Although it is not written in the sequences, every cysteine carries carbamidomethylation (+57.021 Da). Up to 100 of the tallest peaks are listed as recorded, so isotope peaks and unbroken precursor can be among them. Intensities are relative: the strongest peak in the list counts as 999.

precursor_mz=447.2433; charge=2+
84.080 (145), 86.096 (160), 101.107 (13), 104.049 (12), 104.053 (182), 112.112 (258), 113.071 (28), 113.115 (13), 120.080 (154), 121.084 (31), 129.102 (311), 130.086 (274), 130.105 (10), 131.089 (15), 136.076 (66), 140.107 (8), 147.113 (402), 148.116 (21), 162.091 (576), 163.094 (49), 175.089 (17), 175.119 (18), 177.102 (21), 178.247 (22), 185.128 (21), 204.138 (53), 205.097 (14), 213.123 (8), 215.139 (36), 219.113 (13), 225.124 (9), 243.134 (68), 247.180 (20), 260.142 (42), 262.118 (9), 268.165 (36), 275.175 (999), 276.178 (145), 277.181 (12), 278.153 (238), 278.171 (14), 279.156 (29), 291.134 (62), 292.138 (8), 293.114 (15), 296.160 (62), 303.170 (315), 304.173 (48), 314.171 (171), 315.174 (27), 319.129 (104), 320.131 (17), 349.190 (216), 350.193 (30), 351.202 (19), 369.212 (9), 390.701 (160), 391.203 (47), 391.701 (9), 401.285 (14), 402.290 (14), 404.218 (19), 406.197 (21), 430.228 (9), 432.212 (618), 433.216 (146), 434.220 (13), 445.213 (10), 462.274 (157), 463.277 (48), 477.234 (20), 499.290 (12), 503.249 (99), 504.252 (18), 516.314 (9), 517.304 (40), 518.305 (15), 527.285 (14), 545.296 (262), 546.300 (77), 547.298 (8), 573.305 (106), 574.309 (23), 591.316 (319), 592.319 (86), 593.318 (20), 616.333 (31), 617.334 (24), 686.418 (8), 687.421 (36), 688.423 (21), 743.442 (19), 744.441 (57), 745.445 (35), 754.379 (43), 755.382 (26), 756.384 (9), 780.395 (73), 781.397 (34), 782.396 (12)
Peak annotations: a2 275.175 | b3 432.212 | y1 147.113 | y5 591.316 | b2 303.170 | y1-H2O 129.102 | y1-NH3 130.086 | b4 545.296 | a1 112.112 | y2 278.153 | y3 349.190 | immonium M 104.053 | int ELA 314.171 | immonium L/I 86.096 | y4 462.274 | b3 iso1 433.216 | immonium K-NH3 84.080 | a2 iso1 276.178 | y5-H2O 573.305 | y5 iso1 592.319 | b4 iso1 546.300 | int EL 243.134 | immonium Y 136.076 | y5++ 296.160 | y4 iso1 463.277 | b2 iso1 304.173 | y6 754.379 | y2-H2O 260.142 | a4 517.304 | int EL-CO 215.139 | b5 616.333 | y3 iso1 350.193 | y2 iso1 279.156 | int ELA iso1 315.174 | y6 iso1 755.382 | b5 iso1 617.334 | y5-H2O iso1 574.309 | y1 iso1 148.116 | int LA 185.128 | int YEL 406.197 | y5 iso2 593.318 | int YELA 477.234 | a3 404.218 | int YE 293.114 | y1-NH3 iso1 131.089 | a4 iso1 518.305 | b4-H2O 527.285 | a1 iso1 113.115 | b3 iso2 434.220 | immonium K 101.107 | a2 iso2 277.181 | int ELAM 445.213 | y1-H2O iso1 130.105 | y6 iso2 756.384 | int EL-H2O 225.124 | b1 140.107 | b4 iso2 547.298
Best hit: [Delta:H(2)C(2)]-LYELAMK [high]
Modifications: an acetaldehyde adduct on the N-terminus | Bond coverage: 6 of 6 | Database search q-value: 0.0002 | Order taken from the database: none

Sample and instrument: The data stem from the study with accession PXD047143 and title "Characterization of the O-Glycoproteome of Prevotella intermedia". Biological source: Prevotella intermedia ATCC 25611 = DSM 20706. The sample: strain: ATCC 25611. Cleavage enzyme: trypsin. Which instrument? Orbitrap Fusion Lumos.